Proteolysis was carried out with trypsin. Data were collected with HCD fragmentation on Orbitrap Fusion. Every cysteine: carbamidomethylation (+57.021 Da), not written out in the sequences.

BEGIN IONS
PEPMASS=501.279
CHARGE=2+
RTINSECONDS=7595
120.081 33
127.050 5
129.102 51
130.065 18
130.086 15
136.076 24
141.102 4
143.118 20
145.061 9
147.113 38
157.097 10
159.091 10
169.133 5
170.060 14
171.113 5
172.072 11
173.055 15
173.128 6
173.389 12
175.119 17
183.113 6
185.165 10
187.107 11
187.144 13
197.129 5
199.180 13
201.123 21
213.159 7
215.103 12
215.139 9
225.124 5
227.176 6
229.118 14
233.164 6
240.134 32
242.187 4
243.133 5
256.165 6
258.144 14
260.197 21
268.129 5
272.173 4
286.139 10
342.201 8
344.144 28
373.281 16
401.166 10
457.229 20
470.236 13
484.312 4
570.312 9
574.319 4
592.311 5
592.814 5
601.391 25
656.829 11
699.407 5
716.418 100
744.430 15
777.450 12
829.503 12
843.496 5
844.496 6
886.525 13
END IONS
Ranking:
  DGIDVELLK, probability 0.99
Modified residues: none
Formula: C44H76N10O16
Monoisotopic mass: 1000.5441 Da
Backbone bonds with an ion: 7 of 8
Neutral mass: 1000.543 Da
Order not shown by the fragments: V5-E6
Fragment ions: {"y1-18": 129.102, "y1-17": 130.086, "a2": 145.061, "y1": 147.113, "b2": 173.055, "y2-18": 242.187, "a3": 258.144, "y2": 260.197, "b3-18": 268.129, "b3": 286.139, "internal VEL": 342.201, "internal DVE": 344.144, "y3": 373.281, "b4": 401.166, "internal IDVE": 457.229, "y4-18": 484.312, "y5": 601.391, "y6": 716.418, "y7": 829.503, "y8": 886.525}